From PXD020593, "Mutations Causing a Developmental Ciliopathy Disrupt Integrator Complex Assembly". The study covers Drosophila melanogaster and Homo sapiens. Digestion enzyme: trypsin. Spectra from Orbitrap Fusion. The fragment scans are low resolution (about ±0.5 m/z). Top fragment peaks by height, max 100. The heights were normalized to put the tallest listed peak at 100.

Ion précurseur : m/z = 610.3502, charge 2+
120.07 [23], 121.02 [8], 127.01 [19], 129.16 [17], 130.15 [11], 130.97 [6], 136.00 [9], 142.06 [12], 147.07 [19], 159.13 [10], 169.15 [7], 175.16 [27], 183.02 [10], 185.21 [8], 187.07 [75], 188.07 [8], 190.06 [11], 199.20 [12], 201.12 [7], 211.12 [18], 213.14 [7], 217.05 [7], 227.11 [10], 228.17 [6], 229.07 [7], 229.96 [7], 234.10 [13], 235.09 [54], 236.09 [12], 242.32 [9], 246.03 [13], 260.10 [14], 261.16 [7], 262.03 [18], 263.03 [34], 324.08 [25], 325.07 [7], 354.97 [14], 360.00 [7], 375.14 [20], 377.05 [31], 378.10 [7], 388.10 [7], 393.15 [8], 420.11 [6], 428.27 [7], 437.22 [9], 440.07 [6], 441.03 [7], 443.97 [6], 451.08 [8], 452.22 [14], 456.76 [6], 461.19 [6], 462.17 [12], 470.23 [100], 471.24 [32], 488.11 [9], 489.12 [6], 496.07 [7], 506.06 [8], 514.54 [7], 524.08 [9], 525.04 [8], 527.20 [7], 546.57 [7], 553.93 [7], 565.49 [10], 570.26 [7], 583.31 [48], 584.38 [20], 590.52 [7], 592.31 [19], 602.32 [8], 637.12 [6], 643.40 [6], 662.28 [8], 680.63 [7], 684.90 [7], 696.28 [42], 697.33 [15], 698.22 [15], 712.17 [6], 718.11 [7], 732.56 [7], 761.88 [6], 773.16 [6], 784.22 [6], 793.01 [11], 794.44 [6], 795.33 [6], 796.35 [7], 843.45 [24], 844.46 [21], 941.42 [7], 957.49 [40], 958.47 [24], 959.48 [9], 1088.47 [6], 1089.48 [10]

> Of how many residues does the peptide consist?
Its length is 10 residues.

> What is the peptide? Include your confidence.
MMNFILPLLK, probability 99%

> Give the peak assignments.
imm(F) (120.07), y(1) (147.07), a(2) (235.09), y(2) (260.10), b(2) (263.03), b(3)-NH3 (360.00), b(3) (377.05), b(3) iso1 (378.10), y(4)-H2O (452.22), y(4) (470.23), y(4) iso1 (471.24), a(4) (496.07), b(4)-H2O (506.06), b(4) (524.08), y(5) (583.31), y(5) iso1 (584.38), b(5) (637.12), y(6) (696.28), y(6) iso1 (697.33), y(7) (843.45), y(8) (957.49), y(8) iso1 (958.47), y(9) (1088.47)

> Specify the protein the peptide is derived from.
Fanconi anemia group I protein homolog (Fanci, A1Z7L1, Drosophila melanogaster), residues 480 to 489 (shared; other genes: 1).